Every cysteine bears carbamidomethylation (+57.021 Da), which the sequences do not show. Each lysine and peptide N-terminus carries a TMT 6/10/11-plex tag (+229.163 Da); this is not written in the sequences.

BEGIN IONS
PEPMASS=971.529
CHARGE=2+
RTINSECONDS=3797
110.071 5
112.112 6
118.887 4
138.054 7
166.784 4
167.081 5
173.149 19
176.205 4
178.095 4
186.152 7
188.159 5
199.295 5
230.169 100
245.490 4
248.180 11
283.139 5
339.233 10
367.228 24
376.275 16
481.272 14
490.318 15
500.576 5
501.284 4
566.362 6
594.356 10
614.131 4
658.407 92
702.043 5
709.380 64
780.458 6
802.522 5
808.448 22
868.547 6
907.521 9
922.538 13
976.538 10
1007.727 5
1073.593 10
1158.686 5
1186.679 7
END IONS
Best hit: HNLDVVS(+79.97)PIPANK (confidence 0.99)
PTMs: phosphorylation on S7; Formula: C78[13C]8H143N20[15N]2O26P; Share of listed intensity explained: 79%; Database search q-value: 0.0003; Species: Homo sapiens
Assigned peaks: 376.28 is y1; 490.32 is y2; 658.41 is y4; 868.55 is y6; 367.23 is b1; 481.27 is b2; 594.36 is b3; 709.38 is b4; 808.45 is b5; 907.52 is b6; 976.54 is b7-H3PO4; 1073.59 is b8-H3PO4; 1186.68 is b9-H3PO4; 339.23 is a1; 566.36 is a3; 780.46 is a5; 922.54 is parent-H3PO4++; 283.14 is internal PAN; 110.07 is immonium H; 230.17 is tag ion

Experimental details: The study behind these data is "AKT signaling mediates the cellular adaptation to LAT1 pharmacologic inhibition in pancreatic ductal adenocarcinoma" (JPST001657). The sample is from Homo sapiens. Protein cleavage by trypsin. Spectra from Q Exactive.